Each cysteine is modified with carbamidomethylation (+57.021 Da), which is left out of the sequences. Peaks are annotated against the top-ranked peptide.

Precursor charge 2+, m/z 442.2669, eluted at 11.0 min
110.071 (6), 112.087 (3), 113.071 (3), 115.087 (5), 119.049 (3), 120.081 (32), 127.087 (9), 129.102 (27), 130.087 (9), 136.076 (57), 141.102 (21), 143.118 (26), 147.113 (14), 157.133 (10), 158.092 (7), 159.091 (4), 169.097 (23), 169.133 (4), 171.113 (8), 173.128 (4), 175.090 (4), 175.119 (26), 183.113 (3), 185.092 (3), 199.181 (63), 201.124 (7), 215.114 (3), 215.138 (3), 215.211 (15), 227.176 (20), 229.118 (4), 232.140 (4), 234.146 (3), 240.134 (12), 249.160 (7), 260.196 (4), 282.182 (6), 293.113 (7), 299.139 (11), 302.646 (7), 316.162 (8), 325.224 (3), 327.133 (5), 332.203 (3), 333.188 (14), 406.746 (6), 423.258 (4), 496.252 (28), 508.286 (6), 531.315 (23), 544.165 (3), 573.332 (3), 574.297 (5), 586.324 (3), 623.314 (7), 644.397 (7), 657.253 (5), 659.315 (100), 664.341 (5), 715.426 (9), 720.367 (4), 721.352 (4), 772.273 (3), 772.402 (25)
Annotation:
y1-H2O 129.10
b2 169.10
y5 531.32
a2 141.10
y1 147.11
b3 240.13
y1-NH3 130.09
y6 644.40
y8++ 406.75
y2 260.20
Leading candidate: APALPSSLK
Match confidence: 0.50
Could also be: APAIPSSLK (0.50)
Measured neutral mass: 882.519 Da

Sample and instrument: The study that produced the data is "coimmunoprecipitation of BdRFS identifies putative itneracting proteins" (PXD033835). The biological source of the sample is Brachypodium distachyon. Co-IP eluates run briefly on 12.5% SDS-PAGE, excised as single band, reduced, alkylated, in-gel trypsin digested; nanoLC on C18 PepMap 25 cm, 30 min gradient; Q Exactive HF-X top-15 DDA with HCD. Experimental condition: material: leaf; health: healthy; extract: co-immunoprecipitation eluate, in-gel trypsin digest. Cleavage enzyme: trypsin. Precursor fragmentation: HCD.